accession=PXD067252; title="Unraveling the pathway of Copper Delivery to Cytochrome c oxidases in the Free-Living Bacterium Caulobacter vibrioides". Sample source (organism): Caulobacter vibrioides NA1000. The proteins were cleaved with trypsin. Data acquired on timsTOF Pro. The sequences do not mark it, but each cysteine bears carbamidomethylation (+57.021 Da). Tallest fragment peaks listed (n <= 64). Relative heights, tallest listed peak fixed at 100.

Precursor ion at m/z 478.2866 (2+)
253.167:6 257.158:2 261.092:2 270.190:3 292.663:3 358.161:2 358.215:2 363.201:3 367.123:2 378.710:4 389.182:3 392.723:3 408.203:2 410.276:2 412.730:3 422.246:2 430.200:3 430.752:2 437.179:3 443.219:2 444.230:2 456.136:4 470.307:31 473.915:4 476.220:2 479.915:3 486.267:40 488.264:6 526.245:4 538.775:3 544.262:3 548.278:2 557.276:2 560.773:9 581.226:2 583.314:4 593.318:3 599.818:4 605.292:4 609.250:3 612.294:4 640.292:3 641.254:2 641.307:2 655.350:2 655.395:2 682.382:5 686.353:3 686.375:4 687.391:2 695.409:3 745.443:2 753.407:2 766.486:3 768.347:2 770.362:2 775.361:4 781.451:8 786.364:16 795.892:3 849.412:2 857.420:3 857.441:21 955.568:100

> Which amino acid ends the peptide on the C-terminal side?
That is arginine (R).

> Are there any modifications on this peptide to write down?
No, none.

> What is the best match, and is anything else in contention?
{"LRTDPVVR": "95%"}

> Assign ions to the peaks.
y4 at 470.307, y6 at 686.375, b2 at 270.190, b4 at 486.267, b5 at 583.314, b6 at 682.382, b7 at 781.451, y2-NH3 at 257.158, b2-NH3 at 253.167

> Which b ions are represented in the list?
b2, b4, b5, b6 and b7.

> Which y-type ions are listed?
y4 and y6.

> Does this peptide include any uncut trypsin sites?
1 skipped, after R2.

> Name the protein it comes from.
cytochrome-c oxidase (ccoN, A0A0H3C9F7), residues 371 to 378.